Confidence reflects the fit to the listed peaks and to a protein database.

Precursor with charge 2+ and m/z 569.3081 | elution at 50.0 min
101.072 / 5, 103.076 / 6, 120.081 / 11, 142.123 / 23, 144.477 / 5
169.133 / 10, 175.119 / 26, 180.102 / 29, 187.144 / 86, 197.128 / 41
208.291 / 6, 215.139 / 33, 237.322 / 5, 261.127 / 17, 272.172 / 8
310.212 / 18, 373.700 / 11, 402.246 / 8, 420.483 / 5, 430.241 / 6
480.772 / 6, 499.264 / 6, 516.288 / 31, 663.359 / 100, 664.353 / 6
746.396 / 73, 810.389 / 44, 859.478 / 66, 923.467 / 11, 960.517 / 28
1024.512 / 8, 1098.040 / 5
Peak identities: 663.359: y5, 187.144: a2, 746.396: y6-CH4SO, 859.478: y7-CH4SO, 810.389: y6, 197.128: b2-H2O, 215.139: b2, 516.288: y4, 175.119: y1, 310.212: b3-H2O, 261.127: internal LM(+15.99), 120.081: immonium F, 923.467: y7, 402.246: y3, 1024.512: y8, 499.264: y4-NH3
Top hit: ITLM(+15.99)FNNLR
Confidence in the match: 99%
Modified residues: oxidation on M4; Monoisotopic mass: 1136.6012 Da; Precursor error: +0.4 ppm; Matched intensity: 78%; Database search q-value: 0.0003; From protein: Cubilin (CUBN, O60494); Residues: 2490-2498; Organism: Homo sapiens

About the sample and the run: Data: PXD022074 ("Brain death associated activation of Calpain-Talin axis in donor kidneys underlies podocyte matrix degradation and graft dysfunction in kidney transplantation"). Origin (species): Homo sapiens. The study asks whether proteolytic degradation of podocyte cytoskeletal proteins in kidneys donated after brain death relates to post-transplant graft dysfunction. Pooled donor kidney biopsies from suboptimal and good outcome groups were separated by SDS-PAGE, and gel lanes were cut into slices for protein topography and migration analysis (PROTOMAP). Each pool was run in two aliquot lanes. The sample: run type: fraction series; material: kidney cortex biopsy, pooled; fraction: gel slice 03. The proteins underwent trypsin digestion. Analysis was carried out on Q Exactive HF.